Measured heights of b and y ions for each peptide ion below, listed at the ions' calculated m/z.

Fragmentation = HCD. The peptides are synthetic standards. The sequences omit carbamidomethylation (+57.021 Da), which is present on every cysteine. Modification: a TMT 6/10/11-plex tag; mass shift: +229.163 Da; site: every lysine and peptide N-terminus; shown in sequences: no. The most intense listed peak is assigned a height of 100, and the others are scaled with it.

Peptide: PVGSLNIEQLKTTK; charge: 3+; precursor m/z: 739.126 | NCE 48
1039.599 ... 18 = b8
935.629 ... 10 = y4
910.556 ... 14 = b7
797.472 ... 100 = b6
683.429 ... 39 = b5
578.371 ... 52 = y3
570.345 ... 96 = b4
483.313 ... 55 = b3
477.323 ... 43 = y2
426.291 ... 73 = b2
376.276 ... 85 = y1
327.223 ... 10 = b1

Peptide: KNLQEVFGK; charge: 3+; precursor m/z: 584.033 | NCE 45
1170.725 ... 3 = b6
1163.662 ... 6 = y8
1071.656 ... 17 = b5
1049.619 ... 4 = y7
942.614 ... 15 = b4
936.535 ... 8 = y6
814.555 ... 11 = b3
808.477 ... 19 = y5
701.471 ... 26 = b2
679.434 ... 32 = y4
587.428 ... 17 = b1
585.866 ... 11 = b6^2
580.366 ... 92 = y3
536.332 ... 91 = b5^2
525.313 ... 1 = y7^2
471.810 ... 92 = b4^2
433.297 ... 100 = y2
407.781 ... 52 = b3^2
376.276 ... 35 = y1
351.239 ... 77 = b2^2
294.218 ... 27 = b1^2

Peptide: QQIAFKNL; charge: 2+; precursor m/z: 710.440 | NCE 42
1062.651 ... 12 = y7
934.592 ... 12 = y6
821.508 ... 33 = y5
817.477 ... 25 = b5
750.471 ... 29 = y4
670.409 ... 54 = b4
644.893 ... 7 = b7^2
603.403 ... 31 = y3
599.371 ... 56 = b3
587.871 ... 13 = b6^2
486.287 ... 100 = b2
358.229 ... 80 = b1

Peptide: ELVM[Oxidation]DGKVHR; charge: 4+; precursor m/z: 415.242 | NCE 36
624.357 ... 1 = b7^2
571.365 ... 30 = b3
544.298 ... 20 = y7^2
472.297 ... 100 = b2
470.780 ... 46 = y6^2
413.266 ... 48 = y5^2
411.246 ... 7 = y3
384.756 ... 6 = y4^2
359.213 ... 67 = b1
312.178 ... 7 = y2
275.847 ... 3 = y5^3
206.127 ... 1 = y3^2
175.119 ... 29 = y1
156.593 ... 2 = y2^2

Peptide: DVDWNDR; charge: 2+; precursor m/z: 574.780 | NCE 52
804.363 ... 5 = y6
705.295 ... 2 = y5
590.268 ... 32 = y4
559.292 ... 77 = b3
444.266 ... 17 = b2
404.189 ... 7 = y3
345.197 ... 78 = b1
290.146 ... 10 = y2
175.119 ... 100 = y1

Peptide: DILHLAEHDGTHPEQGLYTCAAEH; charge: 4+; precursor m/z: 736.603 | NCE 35
1375.595 ... 5 = y12
1273.674 ... 1 = b9
1149.499 ... 2 = y10
1061.948 ... 2 = y19^2
1047.034 ... 4 = b17^2
1021.588 ... 6 = b7
1021.441 ... 4 = y9
990.492 ... 3 = b16^2
964.419 ... 2 = y8
930.111 ... 1 = b23^3
897.952 ... 4 = b14^2
892.545 ... 8 = b6
863.418 ... 1 = b21^3
851.335 ... 11 = y7
835.865 ... 2 = y15^2
821.508 ... 9 = b5
786.396 ... 3 = b19^3
784.905 ... 22 = b12^2
752.713 ... 5 = b18^3
716.375 ... 8 = b11^2
708.424 ... 29 = b4
698.359 ... 15 = b17^3
688.272 ... 17 = y6
665.851 ... 11 = b10^2
660.664 ... 31 = b16^3
641.657 ... 11 = b15^3
637.341 ... 19 = b9^2
598.971 ... 10 = b14^3
587.224 ... 9 = y5
579.827 ... 8 = b8^2
571.365 ... 80 = b3
555.956 ... 1 = b13^3
523.605 ... 4 = b12^3
511.298 ... 14 = b7^2
458.281 ... 27 = b2
446.776 ... 14 = b6^2
427.194 ... 9 = y4
411.258 ... 19 = b5^2
356.156 ... 17 = y3
354.716 ... 72 = b4^2
345.197 ... 16 = b1
285.119 ... 15 = y2
156.077 ... 100 = y1

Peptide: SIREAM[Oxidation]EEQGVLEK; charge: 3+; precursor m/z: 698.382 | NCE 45
1717.863 ... 3 = b13
1160.636 ... 2 = y8
1031.593 ... 5 = y7
902.551 ... 6 = y6
786.467 ... 10 = b5
774.492 ... 32 = y5
717.471 ... 13 = y4
715.430 ... 10 = b4
688.838 ... 4 = b10^2
618.402 ... 75 = y3
596.297 ... 4 = b8^2
586.387 ... 6 = b3
531.776 ... 2 = b7^2
516.300 ... 2 = y7^2
505.318 ... 71 = y2
430.286 ... 23 = b2
393.737 ... 7 = b5^2
376.276 ... 100 = y1
358.219 ... 12 = b4^2
317.202 ... 30 = b1
293.697 ... 22 = b3^2
253.163 ... 5 = y2^2

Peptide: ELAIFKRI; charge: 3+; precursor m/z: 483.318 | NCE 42
976.651 ... 4 = y6
803.486 ... 9 = b5
792.529 ... 7 = y4
656.418 ... 28 = b4
580.876 ... 23 = b6^2
545.371 ... 17 = y7^2
543.334 ... 100 = b3
488.829 ... 28 = y6^2
472.297 ... 62 = b2
396.768 ... 4 = y4^2
359.213 ... 41 = b1
288.203 ... 6 = y2
132.102 ... 3 = y1

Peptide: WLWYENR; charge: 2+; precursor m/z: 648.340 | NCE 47
880.431 ... 7 = y6
878.476 ... 4 = b4
767.347 ... 8 = y5
715.413 ... 22 = b3
581.268 ... 10 = y4
529.334 ... 77 = b2
418.204 ... 8 = y3
416.250 ... 100 = b1
289.162 ... 66 = y2
175.119 ... 68 = y1

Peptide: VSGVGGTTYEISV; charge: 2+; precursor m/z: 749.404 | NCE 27
1293.689 ... 17 = b11
1180.605 ... 100 = b10
1051.562 ... 25 = b9
888.499 ... 72 = b8
787.451 ... 35 = b7
686.403 ... 11 = b6
629.382 ... 7 = b5
572.361 ... 22 = b4
473.292 ... 2 = b3
329.239 ... 4 = b1
318.202 ... 13 = y3
205.118 ... 38 = y2
118.086 ... 3 = y1

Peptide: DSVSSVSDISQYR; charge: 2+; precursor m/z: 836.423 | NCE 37
1497.727 ... 7 = b12
1334.664 ... 4 = b11
1327.649 ... 35 = y12
1240.617 ... 10 = y11
1206.605 ... 7 = b10
1141.548 ... 29 = y10
1119.573 ... 10 = b9
1054.516 ... 12 = y9
1006.489 ... 80 = b8
967.484 ... 8 = y8
891.462 ... 10 = b7
868.416 ... 13 = y7
804.430 ... 20 = b6
781.384 ... 6 = y6
705.362 ... 29 = b5
666.357 ... 100 = y5
618.330 ... 19 = b4
571.278 ... 2 = y10^2
553.273 ... 12 = y4
531.298 ... 26 = b3
484.246 ... 2 = y8^2
466.241 ... 5 = y3
432.229 ... 38 = b2
345.197 ... 47 = b1
338.182 ... 9 = y2
175.119 ... 38 = y1

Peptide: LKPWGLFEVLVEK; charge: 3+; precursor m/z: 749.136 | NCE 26
1545.888 ... 2 = y11
1528.929 ... 1 = b9
1429.861 ... 1 = b8
1300.818 ... 1 = b7
1262.756 ... 2 = y9
1205.734 ... 1 = y8
1153.750 ... 2 = b6
1092.650 ... 7 = y7
952.076 ... 4 = y12^2
945.582 ... 10 = y6
935.566 ... 21 = b12^2
871.044 ... 50 = b11^2
821.510 ... 97 = b10^2
816.539 ... 16 = y5
773.448 ... 3 = y11^2
764.968 ... 100 = b9^2
717.471 ... 45 = y4
715.434 ... 62 = b8^2
700.512 ... 4 = b2
650.913 ... 21 = b7^2
604.387 ... 52 = y3
577.379 ... 18 = b6^2
520.836 ... 4 = b5^2
505.318 ... 48 = y2
492.326 ... 4 = b4^2
408.773 ... 1 = y5^2
376.276 ... 19 = y1
350.760 ... 8 = b2^2
343.254 ... 2 = b1
302.697 ... 1 = y3^2

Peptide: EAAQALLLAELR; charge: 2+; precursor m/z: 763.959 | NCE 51
1168.705 ... 1 = y11
926.551 ... 4 = b7
898.572 ... 2 = y8
827.535 ... 1 = y7
813.467 ... 25 = b6
714.451 ... 2 = y6
700.383 ... 78 = b5
629.346 ... 94 = b4
501.287 ... 65 = b3
488.283 ... 5 = y4
430.250 ... 63 = b2
417.246 ... 3 = y3
359.213 ... 88 = b1
288.203 ... 65 = y2
175.119 ... 100 = y1